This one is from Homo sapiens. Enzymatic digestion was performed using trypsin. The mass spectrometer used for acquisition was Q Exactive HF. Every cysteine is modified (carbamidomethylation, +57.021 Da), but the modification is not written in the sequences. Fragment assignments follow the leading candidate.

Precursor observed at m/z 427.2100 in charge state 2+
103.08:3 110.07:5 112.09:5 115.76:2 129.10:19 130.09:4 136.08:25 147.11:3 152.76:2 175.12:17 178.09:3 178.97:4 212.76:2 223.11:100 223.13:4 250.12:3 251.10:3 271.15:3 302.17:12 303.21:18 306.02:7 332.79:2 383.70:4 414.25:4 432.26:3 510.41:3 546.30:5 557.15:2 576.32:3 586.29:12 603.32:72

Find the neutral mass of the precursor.
Applying (m/z − 1.00728) × 2 yields 852.405 Da.

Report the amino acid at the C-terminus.
Residue: arginine (R).

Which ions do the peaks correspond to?
175.12 [y1 +R], 303.21 [y2 +K], 432.26 [y3 +E], 546.30 [y4 +N], 603.32 [y5 +G], 302.17 [y5 2+], 383.70 [y6 2+ +Y], 251.10 [b2 +SY], 414.25 [y3-H2O], 586.29 [y5-NH3], 223.11 [a2], 112.09 [imm(R-NH3)], 136.08 [imm(Y)]

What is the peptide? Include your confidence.
SYGNEKR
Certainty: very high, 99%
Alternatives: none

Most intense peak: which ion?
Assignment for m/z 223.11: a2, i.e. the first 2 residues (SY), charge 1+, minus CO.

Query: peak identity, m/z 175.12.
Peak m/z 175.12 -> y1: the last residue (R), charge 1+.